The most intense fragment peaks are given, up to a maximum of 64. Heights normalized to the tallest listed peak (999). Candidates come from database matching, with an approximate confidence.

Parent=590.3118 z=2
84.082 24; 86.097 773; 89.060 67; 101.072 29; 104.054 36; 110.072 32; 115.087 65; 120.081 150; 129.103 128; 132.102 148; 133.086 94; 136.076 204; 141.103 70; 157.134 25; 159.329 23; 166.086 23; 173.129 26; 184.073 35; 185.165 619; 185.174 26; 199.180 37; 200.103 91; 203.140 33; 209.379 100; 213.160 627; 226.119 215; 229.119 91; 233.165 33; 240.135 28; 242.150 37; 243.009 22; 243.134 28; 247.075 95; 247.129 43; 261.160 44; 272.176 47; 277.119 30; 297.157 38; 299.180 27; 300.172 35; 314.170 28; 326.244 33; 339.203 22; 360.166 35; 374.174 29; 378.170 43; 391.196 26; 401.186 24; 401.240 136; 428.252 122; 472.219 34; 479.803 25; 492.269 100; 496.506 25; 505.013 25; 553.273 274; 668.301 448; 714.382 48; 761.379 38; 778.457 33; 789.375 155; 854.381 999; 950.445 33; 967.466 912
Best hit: VIIWDTNRY - very strong
Modifications: none; Formula: C55H82N14O15; Mass error: +0.5 ppm; Share of listed intensity explained: 63%; Bond coverage: 4 of 8; Organism: Homo sapiens; Observed mass: 1178.609 Da; Residues whose order the peaks leave open: V1-I2, T6-Y9
Identified fragments: y6 (854.381); y7 (967.466); imm L/I (86.097); b2 (213.160); a2 (185.165); y5 (668.301); y4 (553.273); imm Y (136.076); internal-IW-CO (272.176); internal-IW (300.172); y7-NH3 (950.445); b3 (326.244)

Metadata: The sample comes from Homo sapiens. Experimental condition: material: ovarian tumor tissue; clinical group: high-grade serous ovarian carcinoma; extract: MHC class I immunoprecipitated peptides (W6/32). A protease was not used on the sample before the peptides were measured. The measurements were made on Q Exactive HF.